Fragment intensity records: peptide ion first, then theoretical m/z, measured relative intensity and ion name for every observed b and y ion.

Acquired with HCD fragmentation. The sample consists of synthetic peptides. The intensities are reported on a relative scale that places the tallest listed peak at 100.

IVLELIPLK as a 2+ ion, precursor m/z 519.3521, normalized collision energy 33
* 924.613 / 8 [y8]
* 825.544 / 47 [y7]
* 712.460 / 16 [y6]
* 583.418 / 12 [y5]
* 568.370 / 2 [b5]
* 470.334 / 9 [y4]
* 455.286 / 7 [b4]
* 413.276 / 2 [y7++]
* 357.250 / 100 [y3]
* 326.244 / 3 [b3]
* 260.197 / 4 [y2]
* 213.160 / 36 [b2]
* 147.113 / 7 [y1]

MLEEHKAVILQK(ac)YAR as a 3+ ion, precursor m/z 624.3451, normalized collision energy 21
* 1051.560 / 18 [b9]
* 933.552 / 17 [y7]
* 870.494 / 34 [y14++]
* 848.958 / 19 [b14++]
* 820.468 / 42 [y6]
* 813.952 / 100 [y13++]
* 749.430 / 23 [y12++]
* 731.908 / 18 [b12++]
* 707.383 / 57 [y5]
* 684.909 / 19 [y11++]
* 646.855 / 25 [b11++]
* 582.826 / 42 [b10++]
* 579.325 / 27 [y4]
* 526.284 / 68 [b9++]
* 469.742 / 20 [b8++]
* 467.279 / 8 [y7++]
* 420.208 / 6 [b7++]
* 410.737 / 19 [y6++]
* 409.219 / 8 [y3]
* 354.195 / 7 [y5++]
* 245.132 / 19 [b2]
* 175.119 / 8 [y1]

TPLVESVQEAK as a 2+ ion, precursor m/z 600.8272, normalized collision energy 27
* 1099.599 / 3 [y10]
* 1002.547 / 34 [y9]
* 983.504 / 3 [b9]
* 889.463 / 56 [y8]
* 854.462 / 3 [b8]
* 790.394 / 85 [y7]
* 661.352 / 31 [y6]
* 627.335 / 3 [b6]
* 574.320 / 7 [y5]
* 550.303 / 100 [y10++]
* 540.303 / 12 [b5]
* 501.777 / 7 [y9++]
* 475.251 / 8 [y4]
* 411.260 / 31 [b4]
* 347.193 / 7 [y3]
* 312.192 / 53 [b3]
* 218.150 / 17 [y2]
* 199.108 / 32 [b2]
* 147.113 / 7 [y1]

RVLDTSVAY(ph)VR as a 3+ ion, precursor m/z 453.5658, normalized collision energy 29
* 774.355 / 5 [y6]
* 771.436 / 7 [b7]
* 687.323 / 24 [y5]
* 672.367 / 35 [b6]
* 588.254 / 100 [y4]
* 585.336 / 13 [b5]
* 517.217 / 29 [y3]
* 484.288 / 21 [b4]
* 369.261 / 5 [b3]
* 344.165 / 4 [y5++]
* 294.631 / 7 [y4++]
* 274.187 / 7 [y2]
* 256.177 / 2 [b2]
* 175.119 / 8 [y1]

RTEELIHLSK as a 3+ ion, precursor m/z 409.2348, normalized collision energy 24
* 879.468 / 4 [b7]
* 839.499 / 2 [y7]
* 742.409 / 56 [b6]
* 710.456 / 4 [y6]
* 629.325 / 100 [b5]
* 597.372 / 32 [y5]
* 540.296 / 34 [b9++]
* 535.298 / 2 [y9++]
* 516.241 / 100 [b4]
* 496.780 / 19 [b8++]
* 484.288 / 79 [y4]
* 440.238 / 54 [b7++]
* 420.253 / 2 [y7++]
* 387.199 / 24 [b3]
* 371.708 / 2 [b6++]
* 355.732 / 11 [y6++]
* 347.229 / 29 [y3]
* 315.166 / 2 [b5++]
* 299.190 / 19 [y5++]
* 258.624 / 2 [b4++]
* 258.156 / 4 [b2]
* 242.648 / 61 [y4++]
* 234.145 / 17 [y2]
* 147.113 / 16 [y1]

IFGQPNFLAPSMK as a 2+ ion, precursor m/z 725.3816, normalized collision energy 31
* 1336.672 / 3 [y12]
* 1189.603 / 24 [y11]
* 1132.582 / 1 [y10]
* 1004.523 / 100 [y9]
* 907.471 / 6 [y8]
* 793.428 / 11 [y7]
* 657.336 / 1 [b6]
* 646.359 / 13 [y6]
* 543.293 / 11 [b5]
* 533.275 / 32 [y5]
* 502.765 / 14 [y9++]
* 462.238 / 82 [y4]
* 446.240 / 8 [b4]
* 365.185 / 4 [y3]
* 318.181 / 12 [b3]
* 278.153 / 6 [y2]
* 261.160 / 50 [b2]
* 147.113 / 4 [y1]

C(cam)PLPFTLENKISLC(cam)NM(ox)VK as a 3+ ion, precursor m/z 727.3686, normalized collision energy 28
* 1222.628 / 3 [y10]
* 1200.608 / 2 [b10]
* 1108.585 / 2 [y9]
* 1072.513 / 4 [b9]
* 1010.534 / 3 [y17++]
* 980.490 / 22 [y8]
* 962.008 / 16 [y16++]
* 958.470 / 8 [b8]
* 905.466 / 100 [y15++]
* 867.406 / 41 [y7]
* 856.939 / 10 [y14++]
* 829.428 / 5 [b7]
* 783.405 / 12 [y13++]
* 780.374 / 8 [y6]
* 732.881 / 5 [y12++]
* 716.344 / 6 [b6]
* 700.866 / 3 [b12++]
* 676.339 / 3 [y11++]
* 667.290 / 10 [y5]
* 657.350 / 8 [b11++]
* 615.296 / 3 [b5]
* 611.818 / 7 [y10++]
* 554.796 / 4 [y9++]
* 507.260 / 4 [y4]
* 490.749 / 2 [y8++]
* 468.228 / 2 [b4]
* 371.175 / 97 [b3]
* 258.091 / 14 [b2]
* 246.181 / 2 [y2]
* 147.113 / 5 [y1]

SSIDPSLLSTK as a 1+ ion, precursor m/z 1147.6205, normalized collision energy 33
* 1001.515 / 1 [b10]
* 973.556 / 2 [y9]
* 900.467 / 3 [b9]
* 860.472 / 9 [y8]
* 813.435 / 13 [b8]
* 745.445 / 100 [y7]
* 700.351 / 16 [b7]
* 648.393 / 4 [y6]
* 587.267 / 6 [b6]
* 561.361 / 12 [y5]
* 500.235 / 3 [b5]
* 448.277 / 20 [y4]
* 403.182 / 10 [b4]
* 335.193 / 16 [y3]
* 288.155 / 1 [b3]
* 248.160 / 4 [y2]
* 175.071 / 3 [b2]
* 147.113 / 2 [y1]

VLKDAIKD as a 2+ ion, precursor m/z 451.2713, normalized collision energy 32
* 802.467 / 35 [y7]
* 689.383 / 100 [y6]
* 640.403 / 15 [b6]
* 561.288 / 49 [y5]
* 527.319 / 22 [b5]
* 456.282 / 5 [b4]
* 446.261 / 17 [y4]
* 401.737 / 31 [y7++]
* 384.753 / 1 [b7++]
* 375.224 / 11 [y3]
* 345.195 / 28 [y6++]
* 341.255 / 2 [b3]
* 262.140 / 57 [y2]
* 213.160 / 22 [b2]
* 134.045 / 6 [y1]

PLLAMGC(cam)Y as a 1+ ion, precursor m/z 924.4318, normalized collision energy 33
* 827.379 / 2 [y7]
* 743.358 / 5 [b7]
* 714.295 / 7 [y6]
* 601.211 / 9 [y5]
* 583.327 / 8 [b6]
* 530.174 / 15 [y4]
* 526.306 / 18 [b5]
* 399.133 / 16 [y3]
* 395.265 / 100 [b4]
* 342.112 / 27 [y2]
* 324.228 / 92 [b3]
* 211.144 / 84 [b2]

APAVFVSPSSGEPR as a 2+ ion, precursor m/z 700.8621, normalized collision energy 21
* 1232.627 / 8 [y12]
* 1161.590 / 11 [y11]
* 1129.552 / 9 [b12]
* 1062.521 / 73 [y10]
* 915.453 / 53 [y9]
* 816.385 / 100 [y8]
* 729.353 / 71 [y7]
* 672.372 / 30 [b7]
* 665.344 / 23 [y13++]
* 632.300 / 3 [y6]
* 616.817 / 3 [y12++]
* 585.340 / 62 [b6]
* 581.299 / 4 [y11++]
* 545.268 / 2 [y5]
* 531.764 / 3 [y10++]
* 486.271 / 43 [b5]
* 401.214 / 1 [y3]
* 339.203 / 70 [b4]
* 272.172 / 23 [y2]
* 240.134 / 27 [b3]
* 169.097 / 14 [b2]

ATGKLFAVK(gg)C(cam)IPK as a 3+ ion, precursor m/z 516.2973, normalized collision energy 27
* 1190.635 / 3 [b10]
* 1189.676 / 5 [y9]
* 1076.592 / 11 [y8]
* 1030.604 / 3 [b9]
* 929.524 / 13 [y7]
* 858.487 / 16 [y6]
* 788.466 / 24 [b8]
* 759.418 / 49 [y5]
* 738.424 / 49 [y12++]
* 689.398 / 48 [b7]
* 687.900 / 100 [y11++]
* 659.389 / 11 [y10++]
* 652.363 / 6 [b11++]
* 618.361 / 16 [b6]
* 595.821 / 5 [b10++]
* 595.342 / 3 [y9++]
* 538.800 / 4 [y8++]
* 517.280 / 32 [y4]
* 515.806 / 10 [b9++]
* 471.293 / 6 [b5]
* 465.265 / 7 [y7++]
* 429.747 / 24 [y6++]
* 380.213 / 13 [y5++]
* 358.208 / 3 [b4]
* 357.250 / 7 [y3]
* 345.203 / 2 [b7++]
* 244.166 / 79 [y2]
* 173.092 / 21 [b2]
* 147.113 / 12 [y1]